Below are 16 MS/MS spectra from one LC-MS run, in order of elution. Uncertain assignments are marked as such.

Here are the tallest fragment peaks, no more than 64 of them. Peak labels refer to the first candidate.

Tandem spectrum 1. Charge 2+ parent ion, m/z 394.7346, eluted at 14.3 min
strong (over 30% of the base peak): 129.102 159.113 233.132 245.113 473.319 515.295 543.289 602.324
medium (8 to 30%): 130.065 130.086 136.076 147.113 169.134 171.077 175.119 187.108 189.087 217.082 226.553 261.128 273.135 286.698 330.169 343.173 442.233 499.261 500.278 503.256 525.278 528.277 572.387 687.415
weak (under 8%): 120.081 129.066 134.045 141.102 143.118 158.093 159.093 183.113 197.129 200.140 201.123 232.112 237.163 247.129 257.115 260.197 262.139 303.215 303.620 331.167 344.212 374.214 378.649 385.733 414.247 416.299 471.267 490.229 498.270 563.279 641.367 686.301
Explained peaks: 158.093 is y1-NH3 | 175.119 is y1 | 189.087 is a2 | 217.082 is b2 | 237.163 is y4^2 | 286.698 is y5^2 | 303.215 is y2 | 344.212 is y6^2 | 385.733 is parent-H2O^2 | 416.299 is y3 | 473.319 is y4 | 572.387 is y5 | 687.415 is y6
Proposed sequence: TDVGIKR - very high

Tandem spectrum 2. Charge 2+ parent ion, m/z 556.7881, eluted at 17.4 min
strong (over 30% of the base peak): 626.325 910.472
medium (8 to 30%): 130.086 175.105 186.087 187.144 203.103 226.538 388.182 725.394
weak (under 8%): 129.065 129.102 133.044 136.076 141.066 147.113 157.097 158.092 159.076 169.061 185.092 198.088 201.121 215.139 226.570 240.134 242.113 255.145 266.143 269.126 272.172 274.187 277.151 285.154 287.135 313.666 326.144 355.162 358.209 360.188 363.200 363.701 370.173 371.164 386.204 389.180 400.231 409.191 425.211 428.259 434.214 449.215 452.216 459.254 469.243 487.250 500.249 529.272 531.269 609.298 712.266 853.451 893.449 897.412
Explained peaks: 141.066 is internal TG-H2O | 158.092 is y1-NH3 | 159.076 is internal TG | 175.105 is a2 | 185.092 is b2-H2O | 186.087 is internal GQ | 203.103 is b2 | 242.113 is b3-H2O | 255.145 is y2-NH3 | 269.126 is internal TGQ-H2O | 272.172 is y2 | 285.154 is internal GQV | 287.135 is internal TGQ | 313.666 is y5^2 | 355.162 is internal PEQ | 360.188 is a4 | 363.200 is y6^2 | 370.173 is b4-H2O | 386.204 is internal TGQV | 388.182 is b4 | 400.231 is y3 | 452.216 is internal PEQP | 459.254 is a5 | 469.243 is b5-H2O | 487.250 is b5 | 529.272 is y4 | 609.298 is y5-NH3 | 626.325 is y5 | 725.394 is y6 | 853.451 is y7 | 893.449 is y8-NH3 | 910.472 is y8
Proposed sequence: TTGQVPEQPR - very high

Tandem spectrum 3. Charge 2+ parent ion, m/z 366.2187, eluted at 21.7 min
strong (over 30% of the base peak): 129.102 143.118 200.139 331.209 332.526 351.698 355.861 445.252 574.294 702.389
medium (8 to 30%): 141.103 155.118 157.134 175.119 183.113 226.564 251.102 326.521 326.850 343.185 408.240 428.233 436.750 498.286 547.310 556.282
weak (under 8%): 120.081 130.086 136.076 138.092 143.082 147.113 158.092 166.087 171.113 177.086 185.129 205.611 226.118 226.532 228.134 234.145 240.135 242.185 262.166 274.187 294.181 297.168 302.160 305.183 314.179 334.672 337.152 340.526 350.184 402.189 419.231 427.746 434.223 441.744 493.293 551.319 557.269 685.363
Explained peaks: 129.102 is y1-H2O | 130.086 is y1-NH3 | 147.113 is y1 | 157.134 is a2 | 185.129 is b2 | 234.145 is y2 | 305.183 is y3 | 434.223 is y4 | 547.310 is y5
Proposed sequence: ALIEASK - moderate

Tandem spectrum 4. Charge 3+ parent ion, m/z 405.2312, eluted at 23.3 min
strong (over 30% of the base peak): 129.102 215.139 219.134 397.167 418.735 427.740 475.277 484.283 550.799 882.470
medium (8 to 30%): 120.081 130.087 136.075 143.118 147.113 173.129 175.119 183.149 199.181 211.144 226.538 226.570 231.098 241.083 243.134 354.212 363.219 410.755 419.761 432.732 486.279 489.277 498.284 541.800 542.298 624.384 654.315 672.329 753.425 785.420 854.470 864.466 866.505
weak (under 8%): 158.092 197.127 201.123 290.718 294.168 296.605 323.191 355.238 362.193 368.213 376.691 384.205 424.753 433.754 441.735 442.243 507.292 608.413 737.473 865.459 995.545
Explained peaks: 201.123 is y2-H2O | 215.139 is a2 | 219.134 is y2 | 243.134 is b2 | 384.205 is b6-H2O^2 | 432.732 is b7-H2O^2 | 441.735 is b7^2 | 486.279 is y8^2 | 489.277 is b8-H2O^2 | 498.284 is b8^2 | 541.800 is y9-H2O^2 | 542.298 is y9-NH3^2 | 550.799 is y9^2 | 785.420 is b6 | 854.470 is a7 | 864.466 is b7-H2O | 882.470 is b7 | 995.545 is b8
Proposed sequence: IEEERKPIIS - high

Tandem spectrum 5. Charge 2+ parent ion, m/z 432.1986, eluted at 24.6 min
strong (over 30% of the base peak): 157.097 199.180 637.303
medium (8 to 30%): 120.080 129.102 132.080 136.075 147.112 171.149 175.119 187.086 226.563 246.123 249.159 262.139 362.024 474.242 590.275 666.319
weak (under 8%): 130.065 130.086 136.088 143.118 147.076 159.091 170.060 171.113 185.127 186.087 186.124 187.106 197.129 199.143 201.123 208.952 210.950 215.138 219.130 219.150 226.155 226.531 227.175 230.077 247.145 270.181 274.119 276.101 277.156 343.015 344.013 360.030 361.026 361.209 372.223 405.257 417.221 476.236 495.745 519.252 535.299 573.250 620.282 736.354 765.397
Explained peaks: 129.102 is y1-H2O | 130.086 is y1-NH3 | 147.112 is y1 | 159.091 is imm W | 246.123 is a2 | 262.139 is y2 | 274.119 is b2 | 361.209 is y3 | 476.236 is y4 | 573.250 is y5-NH3 | 590.275 is y5
Proposed sequence: SWNDVDK - high

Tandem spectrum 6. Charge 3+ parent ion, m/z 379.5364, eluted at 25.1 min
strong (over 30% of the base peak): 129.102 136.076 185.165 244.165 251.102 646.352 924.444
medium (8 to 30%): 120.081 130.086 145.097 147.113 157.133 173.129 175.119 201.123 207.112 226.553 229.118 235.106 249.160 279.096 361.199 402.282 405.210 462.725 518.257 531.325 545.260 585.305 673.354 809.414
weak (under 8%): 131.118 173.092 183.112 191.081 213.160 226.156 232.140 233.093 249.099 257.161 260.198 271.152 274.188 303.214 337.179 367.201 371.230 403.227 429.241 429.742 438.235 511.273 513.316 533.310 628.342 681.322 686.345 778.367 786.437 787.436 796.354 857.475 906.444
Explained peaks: 129.102 is y1-H2O | 130.086 is y1-NH3 | 136.076 is imm Y | 147.113 is y1 | 185.165 is a2 | 201.123 is internal ID-CO | 213.160 is b2 | 229.118 is internal ID | 251.102 is internal DY-CO | 257.161 is y4-H2O^2 | 279.096 is internal DY | 303.214 is y2 | 402.282 is y3 | 405.210 is y6^2 | 462.725 is y7^2 | 513.316 is y4-H2O | 531.325 is y4 | 628.342 is y5-H2O | 646.352 is y5 | 809.414 is y6 | 924.444 is y7
Proposed sequence: VIDYDEVRK - very high

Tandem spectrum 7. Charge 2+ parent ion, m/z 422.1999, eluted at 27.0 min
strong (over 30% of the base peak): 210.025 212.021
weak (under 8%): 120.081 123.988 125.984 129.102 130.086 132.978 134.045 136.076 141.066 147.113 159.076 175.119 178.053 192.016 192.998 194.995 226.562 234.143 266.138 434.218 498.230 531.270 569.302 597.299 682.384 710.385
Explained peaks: 129.102 is y1-H2O | 130.086 is y1-NH3 | 136.076 is imm Y | 147.113 is y1 | 159.076 is a2 | 234.143 is y2
Proposed sequence: GEYM[Oxidation]ISK - low

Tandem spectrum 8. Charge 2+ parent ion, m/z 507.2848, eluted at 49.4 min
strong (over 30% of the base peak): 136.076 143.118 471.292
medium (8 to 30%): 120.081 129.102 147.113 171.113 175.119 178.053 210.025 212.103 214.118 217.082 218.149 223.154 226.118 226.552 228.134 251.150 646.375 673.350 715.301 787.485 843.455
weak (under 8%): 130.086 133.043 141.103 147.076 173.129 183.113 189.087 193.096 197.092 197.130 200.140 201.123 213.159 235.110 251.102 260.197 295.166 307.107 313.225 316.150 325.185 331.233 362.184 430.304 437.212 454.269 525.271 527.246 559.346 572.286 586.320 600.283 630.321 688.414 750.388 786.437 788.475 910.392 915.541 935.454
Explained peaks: 129.102 is y1-H2O | 130.086 is y1-NH3 | 143.118 is a2 | 147.113 is y1 | 171.113 is b2 | 200.140 is a3 | 228.134 is b3 | 260.197 is y2 | 316.150 is internal LSD | 325.185 is internal PNL | 454.269 is y4-NH3 | 471.292 is y4 | 525.271 is b6-H2O | 586.320 is y5 | 673.350 is y6 | 786.437 is y7 | 843.455 is y8
Proposed sequence: GLGLSDPNLK - very high

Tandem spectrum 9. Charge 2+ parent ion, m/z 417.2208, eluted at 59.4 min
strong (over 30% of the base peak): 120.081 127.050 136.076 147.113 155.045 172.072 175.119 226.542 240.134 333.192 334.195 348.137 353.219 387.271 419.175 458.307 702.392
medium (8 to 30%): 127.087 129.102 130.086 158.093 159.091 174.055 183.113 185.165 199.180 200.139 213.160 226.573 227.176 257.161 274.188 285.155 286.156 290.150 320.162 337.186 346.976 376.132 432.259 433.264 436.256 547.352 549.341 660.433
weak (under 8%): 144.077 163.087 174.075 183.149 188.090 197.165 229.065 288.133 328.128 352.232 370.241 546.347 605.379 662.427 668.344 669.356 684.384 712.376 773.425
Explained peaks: 120.081 is imm F | 158.093 is y1-NH3 | 175.119 is y1 | 229.065 is b2 | 257.161 is y2-NH3 | 274.188 is y2 | 348.137 is a3 | 370.241 is y3-NH3 | 376.132 is b3 | 387.271 is y3 | 458.307 is y4 | 605.379 is y5 | 702.392 is y6
Proposed sequence: MN[Ammonia-loss]FALVR - moderate

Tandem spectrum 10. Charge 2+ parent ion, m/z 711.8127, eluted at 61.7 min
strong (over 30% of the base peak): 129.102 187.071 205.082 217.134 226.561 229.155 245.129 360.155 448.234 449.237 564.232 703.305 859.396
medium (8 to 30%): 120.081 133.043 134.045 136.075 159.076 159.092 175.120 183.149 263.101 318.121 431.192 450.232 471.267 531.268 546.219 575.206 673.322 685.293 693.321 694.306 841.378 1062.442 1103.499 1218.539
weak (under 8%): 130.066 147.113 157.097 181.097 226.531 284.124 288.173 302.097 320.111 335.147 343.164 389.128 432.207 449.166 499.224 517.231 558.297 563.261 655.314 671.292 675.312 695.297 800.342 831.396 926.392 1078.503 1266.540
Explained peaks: 120.081 is imm F | 129.102 is a2 | 134.045 is y1 | 157.097 is b2 | 159.092 is imm W | 187.071 is y2-H2O | 205.082 is y2 | 217.134 is internal PF-CO | 245.129 is internal PF | 263.101 is internal FD | 284.124 is internal GEP | 302.097 is y3-H2O | 320.111 is y3 | 360.155 is internal PFD | 389.128 is internal SDGE | 431.192 is internal GEPF | 449.166 is y4-H2O | 471.267 is b4 | 546.219 is y5-H2O | 558.297 is b5 | 564.232 is y5 | 655.314 is b6-H2O | 673.322 is b6 | 703.305 is parent-NH3^2 | 831.396 is a8 | 841.378 is b8-H2O | 859.396 is b8 | 1103.499 is b10 | 1218.539 is b11 | 1266.540 is y11
Proposed sequence: GVKWSDGEPFDAD - very high

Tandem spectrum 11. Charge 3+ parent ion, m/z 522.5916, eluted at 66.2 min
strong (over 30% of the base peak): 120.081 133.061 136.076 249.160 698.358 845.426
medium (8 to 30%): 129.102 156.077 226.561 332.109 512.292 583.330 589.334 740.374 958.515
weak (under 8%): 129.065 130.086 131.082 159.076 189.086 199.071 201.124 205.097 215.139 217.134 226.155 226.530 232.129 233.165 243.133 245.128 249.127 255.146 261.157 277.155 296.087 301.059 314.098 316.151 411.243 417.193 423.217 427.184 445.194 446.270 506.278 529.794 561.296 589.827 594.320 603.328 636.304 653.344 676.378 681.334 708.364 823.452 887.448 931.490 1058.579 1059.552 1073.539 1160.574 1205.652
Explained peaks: 120.081 is imm F | 136.076 is imm Y | 156.077 is y1 | 215.139 is internal IE-CO | 233.165 is internal LF-CO | 243.133 is internal IE | 249.160 is a2 | 255.146 is y2 | 261.157 is internal LF | 277.155 is b2 | 314.098 is internal ESD-H2O | 316.151 is internal SDL | 332.109 is internal ESD | 411.243 is y3 | 423.217 is y7^2 | 445.194 is internal IESD | 512.292 is y4 | 583.330 is y5 | 636.304 is y11-H2O^2 | 681.334 is y6-NH3 | 698.358 is y6 | 845.426 is y7 | 958.515 is y8 | 1073.539 is y9 | 1160.574 is y10
Proposed sequence: YIESDLFDATRVH - very high

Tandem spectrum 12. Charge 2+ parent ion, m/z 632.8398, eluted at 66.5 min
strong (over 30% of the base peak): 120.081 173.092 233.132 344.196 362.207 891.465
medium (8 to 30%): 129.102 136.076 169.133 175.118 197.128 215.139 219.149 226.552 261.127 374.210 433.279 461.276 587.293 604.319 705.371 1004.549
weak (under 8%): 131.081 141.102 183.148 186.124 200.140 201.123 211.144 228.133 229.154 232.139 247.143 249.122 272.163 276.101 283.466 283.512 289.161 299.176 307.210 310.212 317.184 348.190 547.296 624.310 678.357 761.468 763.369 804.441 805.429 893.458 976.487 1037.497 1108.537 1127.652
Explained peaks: 120.081 is imm F | 175.118 is y1 | 197.128 is b2-CH4SO | 233.132 is a2 | 261.127 is b2 | 310.212 is b3-CH4SO | 374.210 is b3 | 547.296 is y4 | 587.293 is y5-NH3 | 604.319 is y5 | 705.371 is y6 | 804.441 is y7 | 891.465 is y8 | 1004.549 is y9
Proposed sequence: M[Oxidation]IISVTGPFQR - very high

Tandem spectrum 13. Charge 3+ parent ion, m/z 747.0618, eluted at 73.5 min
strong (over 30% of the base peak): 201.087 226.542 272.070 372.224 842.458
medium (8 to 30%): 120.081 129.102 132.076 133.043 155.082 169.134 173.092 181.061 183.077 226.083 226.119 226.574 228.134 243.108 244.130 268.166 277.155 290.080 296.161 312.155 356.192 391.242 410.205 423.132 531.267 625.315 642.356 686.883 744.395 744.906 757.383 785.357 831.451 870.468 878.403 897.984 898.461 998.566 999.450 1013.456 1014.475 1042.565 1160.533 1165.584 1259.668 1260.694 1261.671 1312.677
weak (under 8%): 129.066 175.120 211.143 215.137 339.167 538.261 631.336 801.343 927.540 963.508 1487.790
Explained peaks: 120.081 is imm F | 129.102 is y1-H2O | 173.092 is a2 | 183.077 is b2-H2O | 201.087 is b2 | 226.119 is internal QP | 228.134 is internal LN | 243.108 is internal NQ | 296.161 is b3-H2O | 312.155 is internal PVD | 356.192 is internal LNQ | 372.224 is y3 | 410.205 is b4-H2O | 538.261 is b5-H2O | 642.356 is y6 | 686.883 is y13^2 | 744.395 is y14^2 | 757.383 is y7 | 842.458 is y16^2 | 870.468 is y8 | 963.508 is y18^2 | 998.566 is y9 | 1259.668 is y12 | 1487.790 is y14
Proposed sequence: EALNQPVDLGGFKLN[Deamidated]GNVPQK - very high

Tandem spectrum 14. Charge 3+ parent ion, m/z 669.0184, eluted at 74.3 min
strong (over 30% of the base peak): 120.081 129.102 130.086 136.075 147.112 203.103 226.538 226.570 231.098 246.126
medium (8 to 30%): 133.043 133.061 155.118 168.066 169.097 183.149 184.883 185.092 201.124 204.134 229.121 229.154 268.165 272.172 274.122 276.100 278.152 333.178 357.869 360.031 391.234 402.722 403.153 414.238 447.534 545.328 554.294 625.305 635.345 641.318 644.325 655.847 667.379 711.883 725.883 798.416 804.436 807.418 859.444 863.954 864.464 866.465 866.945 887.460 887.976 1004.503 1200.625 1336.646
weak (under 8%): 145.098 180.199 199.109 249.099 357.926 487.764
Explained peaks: 129.102 is y1-H2O | 130.086 is y1-NH3 | 136.075 is imm Y | 147.112 is y1 | 203.103 is a2 | 231.098 is b2 | 278.152 is y2 | 391.234 is y3 | 402.722 is y6^2 | 403.153 is b4 | 414.238 is internal GDKL | 554.294 is y4 | 644.325 is b6 | 667.379 is y5 | 725.883 is b13^2 | 798.416 is b14-H2O^2 | 804.436 is y6 | 807.418 is b14^2 | 863.954 is b15^2 | 887.460 is b8 | 1200.625 is b11
Proposed sequence: TEGDKLKDLAEHIYLMK with an M+1 precursor - very high

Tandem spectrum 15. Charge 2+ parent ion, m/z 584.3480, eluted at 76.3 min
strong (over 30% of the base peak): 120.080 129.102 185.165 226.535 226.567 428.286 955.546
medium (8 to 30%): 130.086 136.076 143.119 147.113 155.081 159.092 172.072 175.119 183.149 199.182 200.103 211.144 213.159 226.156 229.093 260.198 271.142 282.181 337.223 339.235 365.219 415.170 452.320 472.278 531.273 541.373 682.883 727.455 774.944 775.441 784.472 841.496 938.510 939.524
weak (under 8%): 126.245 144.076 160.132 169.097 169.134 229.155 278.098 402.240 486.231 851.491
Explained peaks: 129.102 is y1-H2O | 130.086 is y1-NH3 | 147.113 is y1 | 159.092 is imm W | 185.165 is a2 | 213.159 is b2 | 229.093 is internal NGG | 260.198 is y2 | 271.142 is internal VNG | 282.181 is internal IPA | 428.286 is y4 | 541.373 is y5 | 727.455 is y6 | 784.472 is y7 | 841.496 is y8 | 938.510 is y9-NH3 | 955.546 is y9
Proposed sequence: LVNGGWIPAIK - low or LVNGGWLPAIK - low
Leucine and isoleucine cannot be told apart here.

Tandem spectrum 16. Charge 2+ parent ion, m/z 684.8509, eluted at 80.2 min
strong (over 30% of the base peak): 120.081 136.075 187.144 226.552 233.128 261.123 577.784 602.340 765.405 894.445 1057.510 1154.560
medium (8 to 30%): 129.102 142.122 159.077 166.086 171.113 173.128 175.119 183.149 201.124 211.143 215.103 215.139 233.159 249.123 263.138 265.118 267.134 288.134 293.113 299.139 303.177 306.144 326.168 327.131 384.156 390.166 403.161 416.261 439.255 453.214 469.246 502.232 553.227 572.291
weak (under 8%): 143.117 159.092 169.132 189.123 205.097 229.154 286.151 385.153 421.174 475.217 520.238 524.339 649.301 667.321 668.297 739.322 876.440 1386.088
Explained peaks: 136.075 is imm Y | 159.092 is imm W | 175.119 is y1 | 187.144 is a2 | 215.139 is b2 | 233.128 is internal PY-CO | 261.123 is internal PY | 265.118 is internal YE-CO | 286.151 is y2-NH3 | 293.113 is internal YE | 303.177 is y2 | 390.166 is internal PYE | 416.261 is y3 | 553.227 is internal PYEY | 577.784 is y8^2 | 602.340 is y4 | 765.405 is y5 | 876.440 is y6-H2O | 894.445 is y6 | 1057.510 is y7 | 1154.560 is y8
Proposed sequence: ITPYEYWLQR - very high

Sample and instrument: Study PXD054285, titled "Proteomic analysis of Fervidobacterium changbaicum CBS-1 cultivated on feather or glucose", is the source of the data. Sample source (organism): Fervidobacterium changbaicum. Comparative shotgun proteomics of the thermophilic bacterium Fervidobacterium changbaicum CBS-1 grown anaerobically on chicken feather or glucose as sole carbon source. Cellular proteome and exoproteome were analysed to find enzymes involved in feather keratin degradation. Experimental condition: strain: CBS-1; genome: CP026721. Digestion enzyme: trypsin. The mass spectrometer was Orbitrap Exploris 480.